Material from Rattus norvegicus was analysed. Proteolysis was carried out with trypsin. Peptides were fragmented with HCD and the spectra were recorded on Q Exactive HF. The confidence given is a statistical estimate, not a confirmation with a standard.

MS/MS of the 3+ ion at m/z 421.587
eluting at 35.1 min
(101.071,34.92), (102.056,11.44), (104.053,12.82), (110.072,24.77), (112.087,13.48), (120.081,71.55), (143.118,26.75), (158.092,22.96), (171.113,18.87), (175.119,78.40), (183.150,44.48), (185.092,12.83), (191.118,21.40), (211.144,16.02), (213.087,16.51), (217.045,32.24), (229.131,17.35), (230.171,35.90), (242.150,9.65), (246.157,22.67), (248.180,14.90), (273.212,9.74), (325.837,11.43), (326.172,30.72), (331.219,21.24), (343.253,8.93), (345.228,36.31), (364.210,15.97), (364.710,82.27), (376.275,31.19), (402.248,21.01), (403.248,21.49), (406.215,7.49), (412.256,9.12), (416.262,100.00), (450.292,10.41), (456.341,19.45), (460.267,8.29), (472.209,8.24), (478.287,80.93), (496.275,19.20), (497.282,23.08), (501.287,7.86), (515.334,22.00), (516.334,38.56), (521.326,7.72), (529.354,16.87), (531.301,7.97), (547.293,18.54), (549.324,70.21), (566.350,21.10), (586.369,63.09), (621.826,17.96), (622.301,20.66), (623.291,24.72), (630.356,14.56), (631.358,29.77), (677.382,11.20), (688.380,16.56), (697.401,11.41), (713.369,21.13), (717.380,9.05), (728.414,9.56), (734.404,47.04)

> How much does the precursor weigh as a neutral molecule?
1261.739 Da, which is the difference m/z − 1.00728 multiplied by 3.

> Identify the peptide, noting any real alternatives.
(+229.16)-TFAQGLAVAR
Assignment confidence: 0.99
Alternative assignments: none

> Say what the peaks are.
101.071 -> imm(Q), 112.087 -> imm(R-NH3), 120.081 -> imm(F), 143.118 -> internal-GL-CO, 158.092 -> y1-NH3, 171.113 -> internal-GL, 175.119 -> y1, 229.131 -> y2-NH3, 230.171 -> whole tag, 242.150 -> internal-GLA, 246.157 -> y2, 331.219 -> b1, 345.228 -> y3, 416.262 -> y4, 450.292 -> a2, 478.287 -> b2, 521.326 -> a3, 549.324 -> b3, 586.369 -> y6, 677.382 -> b4, 697.401 -> y7-NH3, 717.380 -> b5-NH3, 734.404 -> b5